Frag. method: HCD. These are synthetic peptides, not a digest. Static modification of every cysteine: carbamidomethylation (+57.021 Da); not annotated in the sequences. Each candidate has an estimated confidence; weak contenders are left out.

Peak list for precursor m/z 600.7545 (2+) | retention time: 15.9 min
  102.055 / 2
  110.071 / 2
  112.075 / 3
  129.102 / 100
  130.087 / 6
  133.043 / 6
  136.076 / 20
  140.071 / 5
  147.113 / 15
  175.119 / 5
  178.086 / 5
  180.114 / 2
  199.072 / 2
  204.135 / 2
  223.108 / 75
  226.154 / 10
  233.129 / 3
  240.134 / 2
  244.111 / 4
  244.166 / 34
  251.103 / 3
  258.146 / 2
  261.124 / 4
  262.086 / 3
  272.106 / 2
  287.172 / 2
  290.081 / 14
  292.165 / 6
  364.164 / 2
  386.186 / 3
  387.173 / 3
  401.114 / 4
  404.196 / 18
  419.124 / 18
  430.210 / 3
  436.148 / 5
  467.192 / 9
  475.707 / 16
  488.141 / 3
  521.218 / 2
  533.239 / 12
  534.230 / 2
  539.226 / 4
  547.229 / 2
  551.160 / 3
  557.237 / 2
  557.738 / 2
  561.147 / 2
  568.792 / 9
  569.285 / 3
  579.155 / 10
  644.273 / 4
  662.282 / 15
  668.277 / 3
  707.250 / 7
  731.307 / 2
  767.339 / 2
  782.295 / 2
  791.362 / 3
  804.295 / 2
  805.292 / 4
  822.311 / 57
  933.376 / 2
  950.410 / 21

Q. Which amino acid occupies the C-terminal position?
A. K, lysine.

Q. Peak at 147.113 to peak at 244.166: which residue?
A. With a residue mass of 97.053, proline (P) matches the gap of 97.053.

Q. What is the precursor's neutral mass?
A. The neutral mass is 1199.494 Da, from (m/z − 1.00728) × 2.

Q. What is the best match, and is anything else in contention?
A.
1) SYKCEECPK | 99%

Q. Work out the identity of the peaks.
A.
imm(E) 102.055
y(1)-H2O 129.102
y(1)-NH3 130.087
imm(C(cam)) 133.043
imm(Y) 136.076
y(1) 147.113
a(2) 223.108
y(2)-H2O 226.154
y(2) 244.166
b(2) 251.103
internal CE-CO 262.086
internal CE 290.081
internal YK 292.165
y(3)-H2O 386.186
y(3)-NH3 387.173
internal CEE-H2O 401.114
y(3) 404.196
internal CEE 419.124
y(7)-NH3++ 467.192
y(7)++ 475.707
b(4)-H2O 521.218
y(4) 533.239
b(4) 539.226
y(8)++ 557.237
y(8)++ isotope 557.738
internal CEEC 579.155
y(5)-H2O 644.273
y(5) 662.282
b(5) 668.277
y(6)-H2O 804.295
y(6)-NH3 805.292
y(6) 822.311
y(7)-NH3 933.376
y(7) 950.410